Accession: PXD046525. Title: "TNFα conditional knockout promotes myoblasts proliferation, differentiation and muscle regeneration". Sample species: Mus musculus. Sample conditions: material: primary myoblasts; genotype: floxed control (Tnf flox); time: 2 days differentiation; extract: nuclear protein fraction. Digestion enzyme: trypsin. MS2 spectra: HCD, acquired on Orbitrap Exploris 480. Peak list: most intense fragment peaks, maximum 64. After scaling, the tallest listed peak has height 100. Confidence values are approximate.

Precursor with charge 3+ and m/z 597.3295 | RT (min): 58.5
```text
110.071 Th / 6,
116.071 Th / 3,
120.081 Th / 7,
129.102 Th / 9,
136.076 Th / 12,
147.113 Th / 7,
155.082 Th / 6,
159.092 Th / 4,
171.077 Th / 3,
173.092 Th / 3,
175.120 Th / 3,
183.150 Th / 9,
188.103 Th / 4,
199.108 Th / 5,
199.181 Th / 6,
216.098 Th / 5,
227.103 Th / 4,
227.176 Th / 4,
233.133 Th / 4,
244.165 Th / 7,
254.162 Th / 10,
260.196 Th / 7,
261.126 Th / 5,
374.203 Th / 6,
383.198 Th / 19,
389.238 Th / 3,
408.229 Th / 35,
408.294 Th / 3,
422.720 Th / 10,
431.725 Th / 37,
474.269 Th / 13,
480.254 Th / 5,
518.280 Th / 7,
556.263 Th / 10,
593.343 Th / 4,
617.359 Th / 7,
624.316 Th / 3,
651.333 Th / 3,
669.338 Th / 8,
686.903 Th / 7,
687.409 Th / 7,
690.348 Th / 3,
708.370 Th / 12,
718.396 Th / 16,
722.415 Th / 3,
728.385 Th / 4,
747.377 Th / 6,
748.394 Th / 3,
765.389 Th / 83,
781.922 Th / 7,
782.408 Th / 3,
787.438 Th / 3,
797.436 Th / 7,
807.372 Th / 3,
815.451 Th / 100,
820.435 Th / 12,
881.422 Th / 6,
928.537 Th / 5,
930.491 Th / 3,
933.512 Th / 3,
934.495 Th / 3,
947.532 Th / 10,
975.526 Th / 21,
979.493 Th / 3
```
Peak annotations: 147.113 y1, 260.196 y2, 389.238 y3, 518.280 y4, 718.396 y6, 815.451 y7, 408.229 y7^2, 928.537 y8, 254.162 b2, 480.254 b4, 593.343 b5, 708.370 b6, 765.389 b7, 383.198 b7^2, 431.725 b8^2, 975.526 b9, 129.102 y1-H2O, 797.436 y7-H2O, 747.377 b7-H2O, 422.720 b8-H2O^2, 947.532 a9, 155.082 GP internal, 199.108 PT internal, 227.103 PE internal, 556.263 PTVEE internal
Peptide call: PRPELDGPLPTVEELK
Estimated confidence: high
Elemental formula: C80H132N20O26
Calculated monoisotopic mass: 1788.9622 Da
Share of listed intensity explained: 69%
Bond coverage: 12 of 15
Source protein: Tumor necrosis factor alpha-induced protein 2 (Tnfaip2, Q61333)
Protein's organism: Mus musculus
Measured neutral mass: 1788.967 Da
Residues the ladder does not order: P1-R2, P3-E4, T11-V12